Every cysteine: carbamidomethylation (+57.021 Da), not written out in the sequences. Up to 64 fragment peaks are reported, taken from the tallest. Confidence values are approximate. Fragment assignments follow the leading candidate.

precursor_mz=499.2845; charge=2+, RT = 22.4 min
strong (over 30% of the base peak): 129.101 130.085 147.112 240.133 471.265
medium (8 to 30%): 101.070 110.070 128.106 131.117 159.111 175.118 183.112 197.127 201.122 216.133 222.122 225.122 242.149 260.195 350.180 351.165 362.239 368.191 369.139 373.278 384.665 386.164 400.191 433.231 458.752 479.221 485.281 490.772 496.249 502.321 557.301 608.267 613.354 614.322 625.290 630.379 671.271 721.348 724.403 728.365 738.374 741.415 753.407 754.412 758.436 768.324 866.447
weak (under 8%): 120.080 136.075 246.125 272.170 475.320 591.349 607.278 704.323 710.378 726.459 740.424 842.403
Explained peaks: 147.11 = y1, 260.20 = y2, 373.28 = y3, 502.32 = y4, 630.38 = y5, 758.44 = y6, 240.13 = b2, 368.19 = b3, 496.25 = b4, 625.29 = b5, 738.37 = b6, 129.10 = y1-H2O, 130.09 = y1-NH3, 613.35 = y5-NH3, 740.42 = y6-H2O, 741.42 = y6-NH3, 222.12 = b2-H2O, 350.18 = b3-H2O, 351.17 = b3-NH3, 479.22 = b4-NH3, 607.28 = b5-H2O, 608.27 = b5-NH3, 721.35 = b6-NH3, 710.38 = a6, 490.77 = p-NH3++, 386.16 = int(QQE), 101.07 = Q immonium
Top candidate: [Gln->pyro-Glu]-QKQQEIIK
Posterior probability: 0.99
Runners-up: none
PTMs: cyclisation to pyroglutamate on the N-terminus; Calculated mass: 996.5604 Da; Mass error: -6.0 ppm; Matched intensity: 56%; Cleavages seen: 6 of 7; Source protein: Translation initiation factor IF-2 (infB, A5FJF9); Residues: 97-104; Taxon: Flavobacterium johnsoniae; Observed mass: 996.554 Da; Residues whose order the peaks leave open: Q1-K2

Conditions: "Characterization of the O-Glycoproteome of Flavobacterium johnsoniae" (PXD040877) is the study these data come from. The analysed material came from Flavobacterium johnsoniae UW101. Proteins were cut into peptides with trypsin. The measurements were made on Orbitrap Fusion Lumos.